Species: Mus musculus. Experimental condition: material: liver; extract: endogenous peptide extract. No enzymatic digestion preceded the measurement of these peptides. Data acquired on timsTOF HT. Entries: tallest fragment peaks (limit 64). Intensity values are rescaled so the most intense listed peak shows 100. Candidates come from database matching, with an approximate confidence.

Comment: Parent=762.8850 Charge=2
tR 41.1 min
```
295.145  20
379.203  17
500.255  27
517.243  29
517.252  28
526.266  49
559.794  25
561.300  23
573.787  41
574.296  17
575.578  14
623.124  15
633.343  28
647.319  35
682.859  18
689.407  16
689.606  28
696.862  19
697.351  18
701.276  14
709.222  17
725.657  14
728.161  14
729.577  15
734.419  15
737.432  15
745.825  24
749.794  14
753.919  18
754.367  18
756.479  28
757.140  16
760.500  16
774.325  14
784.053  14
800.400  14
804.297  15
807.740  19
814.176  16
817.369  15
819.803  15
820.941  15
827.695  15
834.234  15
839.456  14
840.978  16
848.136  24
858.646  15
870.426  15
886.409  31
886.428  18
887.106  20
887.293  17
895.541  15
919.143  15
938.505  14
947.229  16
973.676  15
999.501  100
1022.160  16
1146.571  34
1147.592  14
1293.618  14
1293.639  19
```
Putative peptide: PSKESDELIFFVN - 90%
Elemental formula: C70H105N15O23
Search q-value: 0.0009
Measured neutral mass: 1523.755 Da
Residues whose order the peaks leave open: P1-L8
Fragment annotation:
```
295.145  20 (?)
379.203  17 (y3)
500.255  27 (b9^2)
517.243  29 (?)
517.252  28 (?)
526.266  49 (y4)
559.794  25 (?)
561.300  23 (?)
573.787  41 (b10^2)
574.296  17 (?)
575.578  14 (?)
623.124  15 (?)
633.343  28 (?)
647.319  35 (b11^2)
682.859  18 (?)
689.407  16 (?)
689.606  28 (?)
696.862  19 (b12^2)
697.351  18 (?)
701.276  14 (?)
709.222  17 (?)
725.657  14 (?)
728.161  14 (?)
729.577  15 (?)
734.419  15 (?)
737.432  15 (?)
745.825  24 (?)
749.794  14 (?)
753.919  18 (?)
754.367  18 (parent-NH3^2)
756.479  28 (?)
757.140  16 (?)
760.500  16 (?)
774.325  14 (?)
784.053  14 (?)
800.400  14 (?)
804.297  15 (?)
807.740  19 (?)
814.176  16 (?)
817.369  15 (?)
819.803  15 (?)
820.941  15 (?)
827.695  15 (?)
834.234  15 (?)
839.456  14 (?)
840.978  16 (?)
848.136  24 (?)
858.646  15 (?)
870.426  15 (?)
886.409  31 (b8)
886.428  18 (?)
887.106  20 (?)
887.293  17 (?)
895.541  15 (?)
919.143  15 (?)
938.505  14 (?)
947.229  16 (?)
973.676  15 (?)
999.501  100 (b9)
1022.160  16 (?)
1146.571  34 (b10)
1147.592  14 (?)
1293.618  14 (?)
1293.639  19 (b11)
```